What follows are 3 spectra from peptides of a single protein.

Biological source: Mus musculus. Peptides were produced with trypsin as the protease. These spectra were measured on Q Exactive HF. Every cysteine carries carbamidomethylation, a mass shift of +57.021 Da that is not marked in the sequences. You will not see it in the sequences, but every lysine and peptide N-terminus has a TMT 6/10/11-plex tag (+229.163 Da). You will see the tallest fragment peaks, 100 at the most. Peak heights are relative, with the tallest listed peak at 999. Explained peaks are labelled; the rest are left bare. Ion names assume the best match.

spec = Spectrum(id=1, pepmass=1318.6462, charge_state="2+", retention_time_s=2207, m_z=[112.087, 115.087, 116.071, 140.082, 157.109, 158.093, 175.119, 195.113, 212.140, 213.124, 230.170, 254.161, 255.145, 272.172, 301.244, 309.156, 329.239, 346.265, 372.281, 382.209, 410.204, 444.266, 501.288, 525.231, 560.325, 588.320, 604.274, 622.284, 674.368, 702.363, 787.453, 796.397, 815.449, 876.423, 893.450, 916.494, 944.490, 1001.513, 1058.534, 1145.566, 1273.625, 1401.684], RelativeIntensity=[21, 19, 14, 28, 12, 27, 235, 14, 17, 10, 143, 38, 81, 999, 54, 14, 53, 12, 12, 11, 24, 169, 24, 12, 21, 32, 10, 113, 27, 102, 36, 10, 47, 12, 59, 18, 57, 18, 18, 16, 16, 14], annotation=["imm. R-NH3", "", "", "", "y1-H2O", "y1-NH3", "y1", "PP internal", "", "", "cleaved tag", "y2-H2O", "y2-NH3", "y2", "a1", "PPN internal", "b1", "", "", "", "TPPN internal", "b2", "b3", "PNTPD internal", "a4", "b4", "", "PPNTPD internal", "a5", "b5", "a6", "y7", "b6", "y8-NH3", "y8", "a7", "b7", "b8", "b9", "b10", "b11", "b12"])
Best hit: VDGSNLEGGSQQGPSTPPNTPDPR, very strong

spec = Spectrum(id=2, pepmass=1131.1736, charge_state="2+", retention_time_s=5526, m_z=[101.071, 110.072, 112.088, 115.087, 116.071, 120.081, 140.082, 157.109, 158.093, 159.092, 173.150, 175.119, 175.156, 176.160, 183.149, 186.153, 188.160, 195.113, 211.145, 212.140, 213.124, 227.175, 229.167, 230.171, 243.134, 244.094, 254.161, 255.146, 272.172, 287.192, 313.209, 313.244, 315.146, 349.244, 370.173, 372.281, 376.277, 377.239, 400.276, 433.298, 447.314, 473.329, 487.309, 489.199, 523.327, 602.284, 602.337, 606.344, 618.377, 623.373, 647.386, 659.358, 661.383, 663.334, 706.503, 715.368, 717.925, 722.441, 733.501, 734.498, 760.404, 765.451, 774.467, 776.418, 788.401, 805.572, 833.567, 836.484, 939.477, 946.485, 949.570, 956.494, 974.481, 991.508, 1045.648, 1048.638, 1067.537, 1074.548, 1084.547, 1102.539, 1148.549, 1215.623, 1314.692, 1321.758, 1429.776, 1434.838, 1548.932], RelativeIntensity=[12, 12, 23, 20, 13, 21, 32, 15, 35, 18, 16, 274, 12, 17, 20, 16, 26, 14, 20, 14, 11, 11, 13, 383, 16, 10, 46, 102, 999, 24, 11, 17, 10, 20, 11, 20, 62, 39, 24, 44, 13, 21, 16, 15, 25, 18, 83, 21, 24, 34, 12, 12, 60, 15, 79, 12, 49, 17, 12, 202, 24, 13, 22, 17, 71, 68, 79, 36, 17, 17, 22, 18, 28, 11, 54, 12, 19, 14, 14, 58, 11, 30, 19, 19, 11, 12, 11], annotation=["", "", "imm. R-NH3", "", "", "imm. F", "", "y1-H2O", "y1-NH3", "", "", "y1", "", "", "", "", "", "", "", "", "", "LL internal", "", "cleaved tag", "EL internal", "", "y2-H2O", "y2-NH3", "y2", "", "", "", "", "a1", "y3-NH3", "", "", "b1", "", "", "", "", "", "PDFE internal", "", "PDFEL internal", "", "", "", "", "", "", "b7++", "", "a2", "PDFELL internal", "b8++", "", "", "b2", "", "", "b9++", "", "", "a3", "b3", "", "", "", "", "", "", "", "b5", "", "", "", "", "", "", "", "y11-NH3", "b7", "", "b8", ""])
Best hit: FKVPDFELLLLTDPR, very strong
Probably mixed in: GLSDGEWQLVLNVWGK, 2+, precursor 1130.14. Ions: y1 376.277, b2 400.276, y2 433.298, b3 487.309, b4 602.337, b5 659.358, b6 788.401, b7 974.481, b8 1102.539, b9 1215.623

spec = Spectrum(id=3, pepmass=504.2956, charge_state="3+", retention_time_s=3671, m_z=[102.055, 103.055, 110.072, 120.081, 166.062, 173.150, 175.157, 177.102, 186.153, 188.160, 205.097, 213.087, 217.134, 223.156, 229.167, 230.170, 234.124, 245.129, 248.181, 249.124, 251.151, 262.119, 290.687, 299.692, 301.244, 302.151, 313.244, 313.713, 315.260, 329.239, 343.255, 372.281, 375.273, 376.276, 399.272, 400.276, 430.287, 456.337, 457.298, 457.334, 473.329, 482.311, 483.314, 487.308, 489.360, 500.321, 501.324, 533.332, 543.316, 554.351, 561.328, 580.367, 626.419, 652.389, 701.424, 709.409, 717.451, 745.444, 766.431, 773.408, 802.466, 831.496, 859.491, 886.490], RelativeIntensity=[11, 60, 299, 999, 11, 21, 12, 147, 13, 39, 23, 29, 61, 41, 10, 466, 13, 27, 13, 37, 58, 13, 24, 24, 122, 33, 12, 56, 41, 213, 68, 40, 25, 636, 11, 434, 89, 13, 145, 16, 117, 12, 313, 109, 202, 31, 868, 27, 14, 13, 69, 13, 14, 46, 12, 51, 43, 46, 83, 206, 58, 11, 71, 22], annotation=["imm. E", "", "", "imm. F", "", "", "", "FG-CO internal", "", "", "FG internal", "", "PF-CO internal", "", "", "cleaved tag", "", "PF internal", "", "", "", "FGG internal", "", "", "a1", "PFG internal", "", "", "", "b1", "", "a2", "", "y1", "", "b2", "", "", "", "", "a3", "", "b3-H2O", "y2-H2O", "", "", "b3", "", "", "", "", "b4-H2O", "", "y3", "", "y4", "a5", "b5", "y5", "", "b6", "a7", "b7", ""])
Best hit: VATPFGGFEK, very strong

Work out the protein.
Myozenin-2 (Myoz2, Q9JJW5).

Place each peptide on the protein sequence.
VDGSNLEGGSQQGPSTPPNTPDPR (92-115), VATPFGGFEK (188-197), FKVPDFELLLLTDPR (204-218).

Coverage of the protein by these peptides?
Together they cover 49 out of 264 residues (19%).